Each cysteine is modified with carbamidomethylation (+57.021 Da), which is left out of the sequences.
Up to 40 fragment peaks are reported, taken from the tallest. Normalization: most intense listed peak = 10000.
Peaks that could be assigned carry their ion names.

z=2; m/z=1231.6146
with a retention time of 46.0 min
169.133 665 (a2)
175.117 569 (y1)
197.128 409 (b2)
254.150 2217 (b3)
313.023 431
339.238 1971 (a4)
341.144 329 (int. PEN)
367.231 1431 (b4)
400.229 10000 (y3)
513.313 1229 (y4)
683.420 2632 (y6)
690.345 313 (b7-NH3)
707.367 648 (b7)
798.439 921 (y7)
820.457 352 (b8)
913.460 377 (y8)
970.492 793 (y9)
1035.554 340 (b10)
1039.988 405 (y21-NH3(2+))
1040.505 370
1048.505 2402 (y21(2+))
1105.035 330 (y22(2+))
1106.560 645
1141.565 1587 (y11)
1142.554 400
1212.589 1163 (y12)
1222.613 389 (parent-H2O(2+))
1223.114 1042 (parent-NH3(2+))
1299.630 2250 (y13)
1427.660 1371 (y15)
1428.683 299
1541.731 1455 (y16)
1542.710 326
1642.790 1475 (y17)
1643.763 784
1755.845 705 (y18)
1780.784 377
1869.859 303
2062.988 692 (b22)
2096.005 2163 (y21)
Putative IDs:
1. PVGLPENLTNGASAGNGDDGLIPQR | 99%
Elemental formula: C103H168N32O38
Error: -2.1 ppm
Backbone bonds with an ion: 17 of 24
Precursor neutral mass: 2461.215 Da

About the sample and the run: Sample species: Homo sapiens. Frag. method: HCD.